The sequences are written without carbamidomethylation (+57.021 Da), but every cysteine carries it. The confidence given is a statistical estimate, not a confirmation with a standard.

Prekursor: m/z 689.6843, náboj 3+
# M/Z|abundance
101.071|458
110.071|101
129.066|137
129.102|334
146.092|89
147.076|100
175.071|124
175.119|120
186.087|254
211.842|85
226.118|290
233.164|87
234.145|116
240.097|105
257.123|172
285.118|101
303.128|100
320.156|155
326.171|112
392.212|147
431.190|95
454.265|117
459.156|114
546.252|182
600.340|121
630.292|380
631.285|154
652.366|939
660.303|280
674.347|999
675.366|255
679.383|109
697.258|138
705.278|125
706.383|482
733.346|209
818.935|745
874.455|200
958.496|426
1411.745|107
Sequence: SSQQPQPDLKPKPSSGTER
Certainty: good, 90%
Chemical formula: C86H143N27O32
Precursor error: -4.0 ppm
Cleavages seen: 8 of 18
Stretches of unproven order: P5-Q6, P7-D8, L9-K10, P11-K12, P13-E18
Peak assignments: [(818.94, "y_15 2+"), (706.38, "y_13 2+"), (101.07, "immonium Q"), (958.50, "y_9"), (733.35, "y_7"), (874.46, "y_16-NH3 2+"), (175.07, "b_2"), (600.34, "y_11 2+"), (175.12, "y_1"), (454.27, "internal PDLK"), (326.17, "internal PDL"), (1411.75, "y_13"), (285.12, "b_3-H2O"), (303.13, "b_3"), (147.08, "a_2"), (431.19, "b_4")]

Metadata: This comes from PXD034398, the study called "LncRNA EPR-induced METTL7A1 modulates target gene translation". The sample comes from Mus musculus. Peptides were produced with trypsin as the protease. Data acquired on Q Exactive.